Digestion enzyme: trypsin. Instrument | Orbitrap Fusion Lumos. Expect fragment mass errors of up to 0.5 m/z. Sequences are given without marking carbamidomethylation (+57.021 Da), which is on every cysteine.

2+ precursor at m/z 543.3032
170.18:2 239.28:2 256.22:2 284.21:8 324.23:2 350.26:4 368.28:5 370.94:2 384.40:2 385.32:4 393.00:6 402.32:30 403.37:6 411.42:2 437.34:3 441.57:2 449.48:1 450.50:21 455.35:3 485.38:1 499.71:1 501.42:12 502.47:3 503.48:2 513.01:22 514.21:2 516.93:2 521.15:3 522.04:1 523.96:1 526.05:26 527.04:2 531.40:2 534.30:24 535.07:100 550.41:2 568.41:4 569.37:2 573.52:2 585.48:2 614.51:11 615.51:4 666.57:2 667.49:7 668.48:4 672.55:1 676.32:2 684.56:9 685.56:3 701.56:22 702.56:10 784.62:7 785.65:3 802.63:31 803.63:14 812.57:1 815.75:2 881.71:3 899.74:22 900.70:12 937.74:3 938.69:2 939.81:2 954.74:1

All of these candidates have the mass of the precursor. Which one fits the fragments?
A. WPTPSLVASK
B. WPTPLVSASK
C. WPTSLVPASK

It is C, WPTSLVPASK. Ion types: b and y; matched: 9 for A, 7 for B and 12 for C.

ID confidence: confident
Assignments:
  284.21 b2
  368.28 b3-NH3
  402.32 y4
  403.37 y4 iso1
  450.50 y9++
  455.35 b4-NH3
  501.42 y5
  502.47 y5 iso1
  534.30 p-H2O++
  568.41 b5-NH3
  569.37 b5-NH3 iso1
  614.51 y6
  615.51 y6 iso1
  667.49 b6-NH3
  668.48 b6-NH3 iso1
  684.56 b6 or y7-NH3
  701.56 y7
  702.56 y7 iso1
  784.62 y8-H2O
  802.63 y8
  803.63 y8 iso1
  881.71 y9-H2O
  899.74 y9
  900.70 y9 iso1